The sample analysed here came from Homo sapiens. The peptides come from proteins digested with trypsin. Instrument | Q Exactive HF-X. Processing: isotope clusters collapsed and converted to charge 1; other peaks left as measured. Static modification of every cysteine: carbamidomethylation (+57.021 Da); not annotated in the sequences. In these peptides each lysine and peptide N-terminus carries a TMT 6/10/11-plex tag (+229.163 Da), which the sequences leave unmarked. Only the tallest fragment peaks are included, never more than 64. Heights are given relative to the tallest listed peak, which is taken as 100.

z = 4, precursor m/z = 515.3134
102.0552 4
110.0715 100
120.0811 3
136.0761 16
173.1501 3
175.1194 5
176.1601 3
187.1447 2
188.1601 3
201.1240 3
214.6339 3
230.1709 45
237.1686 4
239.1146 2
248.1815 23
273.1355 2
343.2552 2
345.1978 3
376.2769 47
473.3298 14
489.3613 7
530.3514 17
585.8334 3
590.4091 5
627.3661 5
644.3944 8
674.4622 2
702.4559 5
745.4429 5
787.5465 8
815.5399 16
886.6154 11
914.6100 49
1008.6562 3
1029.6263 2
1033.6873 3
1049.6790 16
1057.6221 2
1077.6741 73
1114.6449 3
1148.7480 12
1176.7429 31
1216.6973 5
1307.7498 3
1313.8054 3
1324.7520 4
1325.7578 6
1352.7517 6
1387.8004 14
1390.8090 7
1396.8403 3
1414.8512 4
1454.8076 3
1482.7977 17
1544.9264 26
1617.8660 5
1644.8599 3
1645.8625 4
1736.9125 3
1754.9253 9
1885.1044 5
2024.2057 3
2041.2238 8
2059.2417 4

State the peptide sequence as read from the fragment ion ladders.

Neutral precursor mass: 2057.224 Da, from m/z 515.3134 at charge 4+.

y series read C-terminus first; origin at water plus a proton (19.018):
y1 376.2769: +357.2591 = K(+229.16)
y2 473.3298: +97.0529 = P
y3 530.3514: +57.0216 = G
y4 644.3944: +114.0430 = N
y5 745.4429: +101.0485 = T
Beyond the last y ion, up to the whole peptide (MH+): 1312.79 = a stretch that the mass alone does not identify

Starting from a proton (1.007), the b series reads from the N-terminus:
b1 345.1978: +344.1905 = D with the terminal +229.16
b2 702.4559: +357.2581 = K(+229.16)
b3 815.5399: +113.0840 = L/I
b4 914.6100: +99.0701 = V
b5 1077.6741: +163.0641 = Y
b6 1176.7429: +99.0688 = V
b7 1313.8054: +137.0625 = H
b8 1414.8512: +101.0458 = T

The matched sequence, DKLVYVHTNGPK, has a theoretical mass of 2057.224 Da. The masses do not tell L from I, so that choice is not read from the ladders.

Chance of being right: 99%
Ions assigned: immonium H 110.0715; immonium Y 136.0761; whole tag 230.1709; y2++ 237.1686; internal HT 239.1146; b1+ 345.1978; y1+ 376.2769; y2+ 473.3298; y3+ 530.3514; y4-NH3+ 627.3661; y4+ 644.3944; a2+ 674.4622; b2+ 702.4559; y5+ 745.4429; a3+ 787.5465; b3+ 815.5399; a4+ 886.6154; b4+ 914.6100; parent++ 1029.6263; a5+ 1049.6790; b5+ 1077.6741; a6+ 1148.7480; b6+ 1176.7429; b7+ 1313.8054; b8-H2O+ 1396.8403; b8+ 1414.8512